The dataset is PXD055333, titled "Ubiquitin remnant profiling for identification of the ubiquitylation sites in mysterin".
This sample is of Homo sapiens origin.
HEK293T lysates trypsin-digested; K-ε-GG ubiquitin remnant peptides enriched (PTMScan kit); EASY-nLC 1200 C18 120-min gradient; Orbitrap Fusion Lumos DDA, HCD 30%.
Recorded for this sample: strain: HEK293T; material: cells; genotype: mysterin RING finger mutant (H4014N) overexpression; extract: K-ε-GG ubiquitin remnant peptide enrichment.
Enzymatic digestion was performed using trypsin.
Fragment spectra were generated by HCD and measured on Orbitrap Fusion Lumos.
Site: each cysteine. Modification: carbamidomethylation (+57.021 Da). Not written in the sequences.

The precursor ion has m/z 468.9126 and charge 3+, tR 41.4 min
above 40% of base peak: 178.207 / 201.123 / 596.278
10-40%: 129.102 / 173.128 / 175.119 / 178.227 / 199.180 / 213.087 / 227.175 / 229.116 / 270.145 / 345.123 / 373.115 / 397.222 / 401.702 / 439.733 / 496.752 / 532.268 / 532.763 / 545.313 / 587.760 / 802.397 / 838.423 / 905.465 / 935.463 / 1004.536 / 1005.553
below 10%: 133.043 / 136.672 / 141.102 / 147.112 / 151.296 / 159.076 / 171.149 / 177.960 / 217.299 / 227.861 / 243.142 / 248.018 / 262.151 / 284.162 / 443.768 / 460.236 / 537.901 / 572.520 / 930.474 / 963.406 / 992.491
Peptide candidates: {"IIDAGPK(gg)GNYSR": "99%"}
Modifications: a diglycine remnant of ubiquitin on K7; Chemical formula: C60H97N19O20; Calculated mass: 1403.7157 Da; Intensity explained: 26%; Backbone bonds with an ion: 8 of 11; Observed mass: 1403.716 Da; Residues the ladder does not order: G8-Y10
Peaks accounted for: {"175.119": "y1+", "199.180": "a2+", "227.175": "b2+", "262.151": "y2+", "397.222": "internal GPK(gg)", "496.752": "y8++", "532.268": "y9++", "596.278": "y5+", "838.423": "y6+", "935.463": "y7+", "992.491": "y8+"}